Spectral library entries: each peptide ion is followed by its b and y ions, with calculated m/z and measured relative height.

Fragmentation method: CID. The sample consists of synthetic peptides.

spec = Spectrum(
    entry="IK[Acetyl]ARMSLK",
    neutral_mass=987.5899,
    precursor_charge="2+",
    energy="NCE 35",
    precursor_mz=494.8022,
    peaks=[(147.113,0.12,"y1"),(239.638,0.02,"y4 2+"),(256.171,0.05,"b4 2+"),(260.197,0.07,"y2"),(284.197,0.28,"b2"),(347.229,0.07,"y3"),(353.207,0.02,"y6 2+"),(355.234,0.05,"b3"),(365.207,0.09,"b6 2+"),(421.749,0.06,"b7 2+"),(438.260,0.38,"y7 2+"),(478.269,0.08,"y4"),(511.335,0.06,"b4"),(634.370,0.07,"y5"),(642.376,0.06,"b5"),(705.408,0.71,"y6"),(729.408,0.30,"b6"),(842.492,1.00,"b7"),(875.513,0.11,"y7")]
)

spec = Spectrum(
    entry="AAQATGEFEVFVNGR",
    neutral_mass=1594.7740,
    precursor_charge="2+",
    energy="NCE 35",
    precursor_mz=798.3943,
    peaks=[(232.140,0.10,"y2"),(271.140,0.10,"b3"),(342.177,0.11,"b4"),(346.183,0.35,"y3"),(410.719,0.05,"y7 2+"),(443.225,0.28,"b5"),(445.252,0.33,"y4"),(484.253,0.04,"y8 2+"),(500.246,0.11,"b6"),(548.775,0.02,"y9 2+"),(577.285,0.02,"y10 2+"),(592.320,0.95,"y5"),(627.809,0.04,"y11 2+"),(629.289,0.30,"b7"),(663.328,0.12,"y12 2+"),(691.389,0.36,"y6"),(727.357,0.23,"y13 2+"),(762.876,0.17,"y14 2+"),(776.357,0.59,"b8"),(820.431,0.26,"y7"),(905.400,0.37,"b9"),(967.500,0.48,"y8"),(1004.468,1.00,"b10"),(1096.542,0.22,"y9"),(1151.537,0.56,"b11"),(1153.564,0.72,"y10"),(1250.605,0.77,"b12"),(1254.611,0.30,"y11"),(1325.648,0.21,"y12"),(1364.648,0.10,"b13"),(1421.670,0.06,"b14")]
)

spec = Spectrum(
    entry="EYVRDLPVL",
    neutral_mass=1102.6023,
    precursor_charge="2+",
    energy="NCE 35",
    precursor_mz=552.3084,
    peaks=[(231.170,0.02,"y2"),(293.113,0.02,"b2"),(328.223,0.92,"y3"),(388.701,0.01,"b6 2+"),(437.227,0.42,"b7 2+"),(441.307,0.04,"y4"),(486.761,1.00,"b8 2+"),(663.310,0.03,"b5"),(712.435,0.04,"y6"),(776.394,0.74,"b6"),(811.504,0.05,"y7"),(873.446,0.02,"b7"),(972.515,0.18,"b8")]
)

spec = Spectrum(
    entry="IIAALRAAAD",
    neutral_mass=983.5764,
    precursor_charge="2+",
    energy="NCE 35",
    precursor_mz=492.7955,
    peaks=[(205.082,0.21,"y2"),(227.175,0.27,"b2"),(276.119,0.02,"y3"),(298.213,0.07,"b3"),(347.156,0.04,"y4"),(369.250,0.10,"b4"),(379.711,0.03,"y8 2+"),(390.758,0.12,"b8 2+"),(426.277,0.50,"b9 2+"),(482.334,0.05,"b5"),(503.257,0.12,"y5"),(616.341,0.14,"y6"),(638.435,0.07,"b6"),(687.378,0.13,"y7"),(709.472,0.06,"b7"),(758.416,1.00,"y8"),(780.509,0.52,"b8"),(851.546,0.11,"b9"),(871.500,0.02,"y9")]
)

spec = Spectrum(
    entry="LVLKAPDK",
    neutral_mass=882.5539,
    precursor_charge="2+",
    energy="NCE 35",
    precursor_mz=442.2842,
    peaks=[(147.113,0.05,"y1"),(213.160,0.25,"b2"),(215.618,0.03,"y4 2+"),(262.140,0.01,"y2"),(279.666,0.01,"y5 2+"),(311.718,0.01,"b6 2+"),(326.244,0.04,"b3"),(336.208,0.24,"y6 2+"),(359.193,0.07,"y3"),(369.231,0.01,"b7 2+"),(385.742,0.16,"y7 2+"),(430.230,0.19,"y4"),(454.339,0.02,"b4"),(525.376,0.09,"b5"),(558.325,0.21,"y5"),(671.409,1.00,"y6"),(737.456,0.15,"b7"),(770.477,0.04,"y7")]
)

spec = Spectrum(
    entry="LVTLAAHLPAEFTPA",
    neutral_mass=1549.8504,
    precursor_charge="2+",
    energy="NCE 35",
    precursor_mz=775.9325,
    peaks=[(288.155,0.09,"y3"),(410.258,0.01,"b8 2+"),(427.292,0.01,"b4"),(435.224,0.04,"y4"),(498.329,0.02,"b5"),(527.272,0.02,"y10 2+"),(558.824,0.03,"b11 2+"),(564.266,0.03,"y5"),(569.366,0.02,"b6"),(619.332,0.04,"y12 2+"),(632.358,0.16,"b12 2+"),(635.304,0.02,"y6"),(669.856,0.05,"y13 2+"),(682.882,0.68,"b13 2+"),(706.425,0.06,"b7"),(719.390,0.06,"y14 2+"),(731.409,0.07,"b14 2+"),(732.356,0.14,"y7"),(819.509,0.10,"b8"),(845.440,0.03,"y8"),(916.561,0.02,"b9"),(982.499,0.05,"y9"),(987.599,0.07,"b10"),(1053.536,0.03,"y10"),(1116.641,0.19,"b11"),(1124.573,0.02,"y11"),(1263.710,0.24,"b12"),(1364.757,1.00,"b13")]
)